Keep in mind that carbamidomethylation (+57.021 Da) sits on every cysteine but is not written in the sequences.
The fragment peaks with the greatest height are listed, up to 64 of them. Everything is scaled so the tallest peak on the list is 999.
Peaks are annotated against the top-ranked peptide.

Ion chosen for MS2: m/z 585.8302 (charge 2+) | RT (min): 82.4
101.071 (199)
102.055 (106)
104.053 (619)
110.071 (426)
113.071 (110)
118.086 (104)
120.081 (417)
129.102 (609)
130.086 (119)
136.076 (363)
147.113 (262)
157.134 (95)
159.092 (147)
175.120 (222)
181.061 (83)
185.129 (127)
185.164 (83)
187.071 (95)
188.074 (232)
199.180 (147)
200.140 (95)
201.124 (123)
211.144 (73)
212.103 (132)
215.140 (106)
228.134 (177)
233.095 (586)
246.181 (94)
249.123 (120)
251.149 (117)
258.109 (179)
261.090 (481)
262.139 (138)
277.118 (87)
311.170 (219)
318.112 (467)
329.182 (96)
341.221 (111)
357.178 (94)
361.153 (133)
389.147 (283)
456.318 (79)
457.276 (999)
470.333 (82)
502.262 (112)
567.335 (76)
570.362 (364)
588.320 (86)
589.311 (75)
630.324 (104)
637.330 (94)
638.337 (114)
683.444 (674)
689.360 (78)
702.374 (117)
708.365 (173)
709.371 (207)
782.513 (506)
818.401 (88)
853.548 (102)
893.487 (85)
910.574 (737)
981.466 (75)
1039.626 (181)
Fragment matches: y(1) +K 147.113; y(2) +V 246.181; y(4) +PN 457.276; y(5) +L 570.362; y(6) +I 683.444; y(7) +V 782.513; y(8) +A 853.548; y(9) +G 910.574; b(2) +ME 261.090; b(3) +G 318.112; b(4) +A 389.147; y(1)-H2O 129.102; y(1)-NH3 130.086; a(2) 233.095; a(4) 361.153; EG internal 187.071; LP internal 211.144; PN internal 212.103; GAV internal 228.134; EGA internal 258.109; PNV internal 311.170; GAVI internal 341.221; EGAV internal 357.178; imm E 102.055; imm M 104.053
Candidates, best first:
* MEGAVILPNVK 99%
Formula: C52H91N13O15S | Precursor mass error: -1.7 ppm | Intensity explained: 60% | Backbone bonds with an ion: 8 of 10 | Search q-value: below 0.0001 | Observed mass: 1169.646 Da | Order not shown by the fragments: M1-E2, P8-N9

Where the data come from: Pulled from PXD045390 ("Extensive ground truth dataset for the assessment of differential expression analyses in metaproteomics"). FASP (pure cultures, matrix 1) or S-Trap (matrices 2, 3) lysis and tryptic digestion, C18 desalting; peptides mixed at defined ratios; 1 µg on 75 cm C18 nanoLC, 140 min gradient, Orbitrap Exploris 480 DDA top15. Proteolysis: trypsin. Run on Orbitrap Exploris 480, fragmented with HCD.